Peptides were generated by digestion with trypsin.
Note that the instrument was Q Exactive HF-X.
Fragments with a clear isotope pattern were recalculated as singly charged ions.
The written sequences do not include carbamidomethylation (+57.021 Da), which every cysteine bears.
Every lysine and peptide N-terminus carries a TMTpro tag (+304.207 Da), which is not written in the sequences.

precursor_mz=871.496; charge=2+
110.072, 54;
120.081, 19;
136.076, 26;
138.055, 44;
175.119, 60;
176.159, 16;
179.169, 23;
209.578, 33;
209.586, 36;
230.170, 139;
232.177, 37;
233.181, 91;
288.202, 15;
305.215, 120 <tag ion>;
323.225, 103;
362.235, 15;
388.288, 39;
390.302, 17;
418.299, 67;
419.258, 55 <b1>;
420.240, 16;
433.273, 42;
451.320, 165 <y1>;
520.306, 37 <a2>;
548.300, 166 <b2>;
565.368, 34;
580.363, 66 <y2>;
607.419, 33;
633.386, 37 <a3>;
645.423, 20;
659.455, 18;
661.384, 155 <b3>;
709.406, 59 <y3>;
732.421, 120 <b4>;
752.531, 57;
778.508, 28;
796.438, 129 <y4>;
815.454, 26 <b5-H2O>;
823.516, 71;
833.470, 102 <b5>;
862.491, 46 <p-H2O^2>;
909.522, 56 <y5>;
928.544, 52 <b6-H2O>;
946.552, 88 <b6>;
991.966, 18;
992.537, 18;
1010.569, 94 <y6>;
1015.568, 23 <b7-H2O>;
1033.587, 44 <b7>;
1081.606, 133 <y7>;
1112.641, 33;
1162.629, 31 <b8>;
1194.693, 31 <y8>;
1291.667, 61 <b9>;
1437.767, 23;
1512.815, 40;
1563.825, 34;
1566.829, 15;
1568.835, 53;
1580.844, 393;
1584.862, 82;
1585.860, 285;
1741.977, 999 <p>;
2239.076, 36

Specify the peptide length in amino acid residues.
Number of residues: 10.

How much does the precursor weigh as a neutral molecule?
1740.977 Da, from (m/z − 1.00728) × 2.

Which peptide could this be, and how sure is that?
{"NEIATLSEEK": "99%"}

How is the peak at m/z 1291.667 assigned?
The signal at m/z 1291.667 corresponds to b9, namely the first 9 residues (NEIATLSEE), charge 1+.

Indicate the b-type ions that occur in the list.
b1, b2, b3, b4, b5, b6, b7, b8 and b9.

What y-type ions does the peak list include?
y1, y2, y3, y4, y5, y6, y7 and y8.

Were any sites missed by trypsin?
The peptide contains none.